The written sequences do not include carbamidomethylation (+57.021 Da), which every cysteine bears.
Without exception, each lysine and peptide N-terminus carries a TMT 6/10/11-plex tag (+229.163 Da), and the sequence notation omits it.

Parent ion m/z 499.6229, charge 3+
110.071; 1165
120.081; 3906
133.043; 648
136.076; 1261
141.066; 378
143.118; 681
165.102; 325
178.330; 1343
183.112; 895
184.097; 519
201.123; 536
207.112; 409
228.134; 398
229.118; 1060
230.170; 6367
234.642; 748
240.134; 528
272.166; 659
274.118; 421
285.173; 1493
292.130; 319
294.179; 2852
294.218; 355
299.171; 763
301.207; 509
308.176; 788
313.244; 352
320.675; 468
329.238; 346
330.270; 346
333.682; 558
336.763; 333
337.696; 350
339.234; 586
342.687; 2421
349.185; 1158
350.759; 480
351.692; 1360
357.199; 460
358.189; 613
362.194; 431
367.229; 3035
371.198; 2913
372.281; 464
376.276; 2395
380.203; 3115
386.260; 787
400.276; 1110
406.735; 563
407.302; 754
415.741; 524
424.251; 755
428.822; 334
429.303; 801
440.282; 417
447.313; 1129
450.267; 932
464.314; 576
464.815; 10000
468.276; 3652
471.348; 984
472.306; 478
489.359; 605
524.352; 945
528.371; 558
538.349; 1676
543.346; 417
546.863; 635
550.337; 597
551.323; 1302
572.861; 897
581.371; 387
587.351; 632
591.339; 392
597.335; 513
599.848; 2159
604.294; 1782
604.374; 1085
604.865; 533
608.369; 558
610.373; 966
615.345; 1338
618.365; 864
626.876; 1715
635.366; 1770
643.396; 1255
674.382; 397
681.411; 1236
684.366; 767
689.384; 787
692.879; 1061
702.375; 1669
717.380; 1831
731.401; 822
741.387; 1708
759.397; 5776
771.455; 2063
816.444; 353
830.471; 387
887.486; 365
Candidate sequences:
#1 MENLVAYAK, probability 90%
Modified residues: only the fixed ones
Chemical formula: C62[13C]8H115N13[15N]2O18S
Intensity explained: 16%
Protein: CREB-binding protein (CREBBP, Q92793)
Taxon: Homo sapiens
Neutral mass: 1495.847 Da
Identified fragments:
immonium Y 136.076
intact tag 230.170
y1 376.276
y2-H2O 429.303
y2 447.313
b3 604.294
y3 610.373
y4 681.411
a4 689.384
b4 717.380
b5 816.444
b6 887.486

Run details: Sample species: Homo sapiens. Sample conditions: material: cultured cells. The protease used was trypsin. The instrument in this experiment was Orbitrap Fusion Lumos; ions were fragmented by HCD.